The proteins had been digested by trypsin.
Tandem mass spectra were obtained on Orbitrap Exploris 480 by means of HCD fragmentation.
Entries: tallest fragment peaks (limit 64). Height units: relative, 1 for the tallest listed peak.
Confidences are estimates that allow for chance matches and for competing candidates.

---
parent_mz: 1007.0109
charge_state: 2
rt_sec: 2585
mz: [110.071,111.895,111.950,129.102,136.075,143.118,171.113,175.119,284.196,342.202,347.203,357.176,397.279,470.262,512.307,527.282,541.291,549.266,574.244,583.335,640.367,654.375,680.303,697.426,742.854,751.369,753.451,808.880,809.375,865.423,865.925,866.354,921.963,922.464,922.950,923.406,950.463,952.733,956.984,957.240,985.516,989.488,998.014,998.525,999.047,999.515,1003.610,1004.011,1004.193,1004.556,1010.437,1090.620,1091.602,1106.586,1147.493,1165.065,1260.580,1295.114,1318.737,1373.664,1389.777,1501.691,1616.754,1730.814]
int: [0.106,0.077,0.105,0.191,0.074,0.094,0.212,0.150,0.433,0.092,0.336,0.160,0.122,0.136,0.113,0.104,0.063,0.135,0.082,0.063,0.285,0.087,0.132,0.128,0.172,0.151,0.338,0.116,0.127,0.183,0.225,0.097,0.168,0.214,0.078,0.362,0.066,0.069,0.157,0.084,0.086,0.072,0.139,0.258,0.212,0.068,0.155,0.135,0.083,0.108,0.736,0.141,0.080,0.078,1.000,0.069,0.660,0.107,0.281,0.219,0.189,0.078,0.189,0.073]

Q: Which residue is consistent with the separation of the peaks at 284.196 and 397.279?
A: The residue matching the gap of 113.083 is leucine or isoleucine (L/I), residue mass 113.084.

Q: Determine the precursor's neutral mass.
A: 2012.007 Da [(m/z − 1.00728) × 2].

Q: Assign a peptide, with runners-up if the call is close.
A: {"AVIIDQLLHSGWMSDATR": 0.90}

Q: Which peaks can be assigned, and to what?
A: {"175.12": "y1", "347.20": "y3", "549.27": "y5", "680.30": "y6", "923.41": "y8", "1010.44": "y9", "1147.49": "y10", "574.24": "y10 2+", "1260.58": "y11", "1373.66": "y12", "751.37": "y13 2+", "1616.75": "y14", "808.88": "y14 2+", "865.42": "y15 2+", "921.96": "y16 2+", "171.11": "b2", "284.20": "b3", "397.28": "b4", "512.31": "b5", "640.37": "b6", "753.45": "b7", "1090.62": "b10", "742.85": "y13-NH3 2+", "143.12": "a2", "998.01": "parent-H2O 2+", "342.20": "internal IID", "357.18": "internal IDQ", "470.26": "internal IIDQ", "110.07": "imm H", "809.38": "y14 2+ iso1", "865.93": "y15 2+ iso1", "922.46": "y16 2+ iso1"}

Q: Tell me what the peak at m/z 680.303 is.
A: For m/z 680.303, the assignment is y6: the last 6 residues (MSDATR), charge 1+.

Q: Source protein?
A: Uncharacterized protein (Amuc_2123, B2UPQ4), residues 493 to 510.

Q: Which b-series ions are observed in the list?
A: b2, b3, b4, b5, b6, b7 and b10.

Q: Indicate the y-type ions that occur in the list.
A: y1, y3, y5, y6, y8, y9, y10, y11, y12, y13, y14, y15 and y16.